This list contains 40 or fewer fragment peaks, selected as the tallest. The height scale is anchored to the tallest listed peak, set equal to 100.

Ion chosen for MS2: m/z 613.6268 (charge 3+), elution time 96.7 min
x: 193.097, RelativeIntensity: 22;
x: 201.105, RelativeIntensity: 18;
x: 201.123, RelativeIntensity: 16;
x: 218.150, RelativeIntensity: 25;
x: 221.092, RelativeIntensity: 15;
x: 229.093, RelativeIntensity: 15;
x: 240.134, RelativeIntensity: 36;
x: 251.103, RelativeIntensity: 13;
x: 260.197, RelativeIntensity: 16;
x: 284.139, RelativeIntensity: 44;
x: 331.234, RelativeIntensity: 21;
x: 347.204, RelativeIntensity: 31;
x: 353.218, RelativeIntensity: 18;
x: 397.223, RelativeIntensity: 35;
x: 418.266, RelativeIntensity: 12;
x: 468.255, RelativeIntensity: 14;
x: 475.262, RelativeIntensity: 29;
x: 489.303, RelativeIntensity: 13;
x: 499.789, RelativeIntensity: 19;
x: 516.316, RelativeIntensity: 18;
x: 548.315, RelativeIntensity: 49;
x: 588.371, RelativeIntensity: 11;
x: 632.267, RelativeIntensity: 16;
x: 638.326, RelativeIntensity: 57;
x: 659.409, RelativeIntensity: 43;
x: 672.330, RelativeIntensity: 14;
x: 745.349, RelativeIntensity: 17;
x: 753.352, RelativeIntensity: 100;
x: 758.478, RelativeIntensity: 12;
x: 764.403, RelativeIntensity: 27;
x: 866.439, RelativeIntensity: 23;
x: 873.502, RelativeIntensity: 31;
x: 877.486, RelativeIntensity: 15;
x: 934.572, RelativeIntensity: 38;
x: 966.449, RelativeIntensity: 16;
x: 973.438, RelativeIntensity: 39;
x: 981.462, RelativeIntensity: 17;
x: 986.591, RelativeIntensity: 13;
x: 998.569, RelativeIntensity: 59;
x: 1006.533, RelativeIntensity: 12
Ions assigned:
753.352 → y6
638.326 → y5
973.438 → b9
347.204 → y3
475.262 → y4
866.439 → y7
981.462 → y8
229.093 → b3
672.330 → b7
Peptide call: NGGIKDSWDIDYQATR (near certain)
Modifications: none; Molecular formula: C79H119N23O28; Calculated mass: 1837.8595 Da; Matched intensity: 31%; Bonds covered: 8 of 15; Species: Chlorobaculum tepidum; Observed mass: 1837.859 Da; Residues the ladder does not order: N1-G3, I4-S7, A14-R16

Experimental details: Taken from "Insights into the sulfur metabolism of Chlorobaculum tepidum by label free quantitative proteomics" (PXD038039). Taxon: Chlorobaculum tepidum TLS. Recorded for this sample: material: whole cell lysate; time: 20 hours post incubation. The proteins underwent trypsin digestion. Ions fragmented via HCD.